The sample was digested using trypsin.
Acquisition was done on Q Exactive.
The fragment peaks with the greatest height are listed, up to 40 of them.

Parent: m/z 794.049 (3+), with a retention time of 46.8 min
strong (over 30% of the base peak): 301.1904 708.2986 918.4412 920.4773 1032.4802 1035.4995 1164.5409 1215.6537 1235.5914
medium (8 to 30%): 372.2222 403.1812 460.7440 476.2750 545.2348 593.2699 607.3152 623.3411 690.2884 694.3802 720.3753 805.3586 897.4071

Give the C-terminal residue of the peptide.
K, that is, lysine.

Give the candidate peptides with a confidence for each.
YPGGAFDPLNLAEDPEAFSELK (95%)

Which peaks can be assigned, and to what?
460.7440: y8++
476.2750: y4
545.2348: internal PGGAFD
593.2699: b6
623.3411: y5
690.2884: b7-H2O
694.3802: y6
708.2986: b7
805.3586: b8
918.4412: b9
920.4773: y8
1032.4802: b10
1035.4995: y9
1164.5409: y10
1235.5914: y11

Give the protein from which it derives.
Chlorophyll a-b binding protein 2.4, chloroplastic (LHCB2.4, Q9XF87), residues 190 to 211 (shared; other genes: 8).